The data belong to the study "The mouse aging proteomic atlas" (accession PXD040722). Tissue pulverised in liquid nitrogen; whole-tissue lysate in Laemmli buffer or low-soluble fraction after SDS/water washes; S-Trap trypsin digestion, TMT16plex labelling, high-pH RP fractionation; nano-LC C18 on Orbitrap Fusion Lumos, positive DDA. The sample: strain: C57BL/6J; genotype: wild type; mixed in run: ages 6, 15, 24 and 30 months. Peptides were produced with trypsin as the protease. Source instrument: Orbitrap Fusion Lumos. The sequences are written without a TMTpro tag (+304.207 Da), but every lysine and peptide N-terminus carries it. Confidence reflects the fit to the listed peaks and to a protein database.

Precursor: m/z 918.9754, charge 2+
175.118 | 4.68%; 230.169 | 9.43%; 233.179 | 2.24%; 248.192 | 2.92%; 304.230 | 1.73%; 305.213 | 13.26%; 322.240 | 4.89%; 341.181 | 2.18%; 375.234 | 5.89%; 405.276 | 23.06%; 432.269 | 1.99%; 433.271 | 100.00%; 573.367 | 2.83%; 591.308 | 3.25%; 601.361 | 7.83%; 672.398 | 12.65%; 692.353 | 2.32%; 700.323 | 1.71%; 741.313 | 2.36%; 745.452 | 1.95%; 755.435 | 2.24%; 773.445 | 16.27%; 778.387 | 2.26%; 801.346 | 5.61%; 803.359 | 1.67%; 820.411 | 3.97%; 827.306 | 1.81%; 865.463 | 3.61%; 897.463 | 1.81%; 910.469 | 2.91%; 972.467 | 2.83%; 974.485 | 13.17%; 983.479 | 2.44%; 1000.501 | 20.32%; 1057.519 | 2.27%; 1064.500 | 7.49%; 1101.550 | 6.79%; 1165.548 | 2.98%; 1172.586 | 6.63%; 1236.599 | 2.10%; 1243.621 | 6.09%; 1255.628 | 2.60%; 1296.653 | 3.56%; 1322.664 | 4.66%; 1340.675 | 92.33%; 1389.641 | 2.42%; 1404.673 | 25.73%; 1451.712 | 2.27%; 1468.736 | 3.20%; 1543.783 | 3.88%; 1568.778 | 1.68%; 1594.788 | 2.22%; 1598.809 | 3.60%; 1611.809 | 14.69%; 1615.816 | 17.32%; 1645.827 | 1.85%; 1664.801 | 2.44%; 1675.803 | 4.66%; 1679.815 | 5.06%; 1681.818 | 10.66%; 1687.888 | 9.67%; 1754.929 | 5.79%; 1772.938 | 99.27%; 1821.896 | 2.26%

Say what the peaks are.
175.118 y1 +R
375.234 y3 +LS
591.308 y5 +SE
692.353 y6 +T
820.411 y7 +Q
1064.500 y9 +PM(+15.99)
1165.548 y10 +T
1404.673 y13 +PAA
433.271 b1 +Q
601.361 b3 +PA
672.398 b4 +A
773.445 b5 +T
1101.550 y10-CH4SO
1172.586 y11-CH4SO
1243.621 y12-CH4SO
1340.675 y13-CH4SO
755.435 b5-H2O
1000.501 b7-NH3
405.276 a1
573.367 a3
745.452 a5
341.181 internal PAAT
305.213 whole tag

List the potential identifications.
QPAATPM(+15.99)QTSELSR
How sure: 99%

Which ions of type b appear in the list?
b1, b3, b4 and b5.

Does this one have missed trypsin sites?
Missed sites: 0.

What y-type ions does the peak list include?
y1, y3, y5, y6, y7, y9, y10 and y13.